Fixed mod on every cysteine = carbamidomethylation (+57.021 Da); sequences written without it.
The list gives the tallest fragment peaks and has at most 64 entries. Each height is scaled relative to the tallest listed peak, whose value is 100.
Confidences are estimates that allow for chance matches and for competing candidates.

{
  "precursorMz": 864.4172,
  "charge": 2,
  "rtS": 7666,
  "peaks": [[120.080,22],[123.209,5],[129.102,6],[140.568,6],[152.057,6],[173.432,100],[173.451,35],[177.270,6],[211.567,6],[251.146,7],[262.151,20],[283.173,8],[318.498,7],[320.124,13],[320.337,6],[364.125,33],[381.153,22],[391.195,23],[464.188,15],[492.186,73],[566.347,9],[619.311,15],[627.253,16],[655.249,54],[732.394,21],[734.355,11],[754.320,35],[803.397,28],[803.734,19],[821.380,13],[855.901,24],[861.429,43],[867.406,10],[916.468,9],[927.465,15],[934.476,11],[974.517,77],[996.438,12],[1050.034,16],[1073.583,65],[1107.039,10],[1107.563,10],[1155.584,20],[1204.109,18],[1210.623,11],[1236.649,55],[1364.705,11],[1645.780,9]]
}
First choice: [-17.0265]-QDHQYVIEILDESR, secure, 99%
Modified residues: cyclisation to pyroglutamate on the N-terminus
Theoretical neutral mass: 1726.8162 Da
Error: +2.1 ppm
Source protein: Tudor domain-containing protein 6 (Tdrd6, P61407)
Position in protein: 643-656
Order not fixed by the main ion series: Q1-H3, L10-D11, S13-R14
Peaks accounted for: y2 262.151; b3 364.125; internal DHQ 381.153; y3 391.195; a4 464.188; b4 492.186; y5 619.311; a5 627.253; b5 655.249; y6 732.394; b6 754.320; parent-NH3 2+ 855.901; y7 861.429; b7 867.406; y8 974.517; b8 996.438; y9 1073.583; y10 1236.649; y11 1364.705

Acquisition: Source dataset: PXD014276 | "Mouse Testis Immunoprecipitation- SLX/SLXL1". The sample analysed here came from Mus musculus. The sample: material: testis lysate; treatment: SLX/SLXL1 antibody immunoprecipitation. Protease used: trypsin. Note that fragmentation was by HCD.